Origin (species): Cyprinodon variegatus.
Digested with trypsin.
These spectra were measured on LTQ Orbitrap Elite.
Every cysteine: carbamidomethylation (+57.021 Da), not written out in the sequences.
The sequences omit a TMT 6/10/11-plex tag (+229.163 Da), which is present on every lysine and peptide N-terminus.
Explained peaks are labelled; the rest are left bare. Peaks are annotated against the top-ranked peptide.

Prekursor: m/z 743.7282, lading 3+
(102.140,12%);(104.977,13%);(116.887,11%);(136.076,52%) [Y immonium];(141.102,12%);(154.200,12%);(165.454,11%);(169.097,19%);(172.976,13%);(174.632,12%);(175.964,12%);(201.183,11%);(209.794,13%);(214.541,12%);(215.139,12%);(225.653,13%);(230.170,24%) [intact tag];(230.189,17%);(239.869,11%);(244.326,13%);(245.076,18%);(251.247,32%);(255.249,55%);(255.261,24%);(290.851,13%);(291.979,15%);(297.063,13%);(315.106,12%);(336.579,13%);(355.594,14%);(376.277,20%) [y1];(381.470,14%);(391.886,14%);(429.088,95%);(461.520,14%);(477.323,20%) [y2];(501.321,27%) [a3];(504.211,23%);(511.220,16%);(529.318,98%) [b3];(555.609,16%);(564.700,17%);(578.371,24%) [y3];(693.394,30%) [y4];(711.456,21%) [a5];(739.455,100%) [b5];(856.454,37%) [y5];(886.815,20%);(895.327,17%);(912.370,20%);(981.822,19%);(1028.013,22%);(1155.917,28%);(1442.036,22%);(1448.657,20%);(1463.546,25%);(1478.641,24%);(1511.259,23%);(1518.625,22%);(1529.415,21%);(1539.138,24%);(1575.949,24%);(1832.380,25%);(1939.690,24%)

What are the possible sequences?
1. EGLPLIDENYYDTTK (near certain)

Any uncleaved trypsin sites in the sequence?
No.

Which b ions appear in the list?
b3 and b5.

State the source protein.
NADH dehydrogenase [ubiquinone] 1 beta subcomplex subunit 11, mitochondrial (A0A3Q2CYK1), residues 121 to 135.

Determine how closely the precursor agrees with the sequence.
The deviation from the calculated m/z of 743.7279 is +0.4 ppm.